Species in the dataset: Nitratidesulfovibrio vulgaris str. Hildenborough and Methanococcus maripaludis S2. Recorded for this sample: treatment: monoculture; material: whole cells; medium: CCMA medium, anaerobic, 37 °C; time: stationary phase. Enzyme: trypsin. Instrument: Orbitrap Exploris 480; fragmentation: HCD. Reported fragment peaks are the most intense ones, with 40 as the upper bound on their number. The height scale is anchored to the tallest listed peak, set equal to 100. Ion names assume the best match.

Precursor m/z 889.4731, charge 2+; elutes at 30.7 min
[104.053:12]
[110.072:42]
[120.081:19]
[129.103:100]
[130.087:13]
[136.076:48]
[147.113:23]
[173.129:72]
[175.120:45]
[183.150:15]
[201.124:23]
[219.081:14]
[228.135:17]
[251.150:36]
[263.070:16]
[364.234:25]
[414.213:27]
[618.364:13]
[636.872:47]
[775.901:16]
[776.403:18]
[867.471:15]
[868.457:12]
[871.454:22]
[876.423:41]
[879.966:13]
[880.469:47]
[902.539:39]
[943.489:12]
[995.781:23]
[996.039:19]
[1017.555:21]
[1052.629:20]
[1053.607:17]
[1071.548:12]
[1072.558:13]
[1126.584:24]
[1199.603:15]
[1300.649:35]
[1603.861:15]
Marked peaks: 175.120 (y1), 902.539 (y8), 1017.555 (y9), 636.872 (y11(2+)), 876.423 (b8), 1603.861 (b15), 880.469 (precursor-H2O(2+)), 136.076 (imm Y)
Putative peptide: VYGADRVDTSLALLER [highly likely, 90%]
Modifications: none; Formula: C77H128N22O26; Calculated monoisotopic mass: 1776.9370 Da; Error: -3.0 ppm; Explained intensity: 29%; Bond coverage: 4 of 15; Protein's organism: Methanococcus maripaludis; Observed mass: 1776.932 Da; Residues the ladder does not order: V1-D5, R6-V7, T9-E15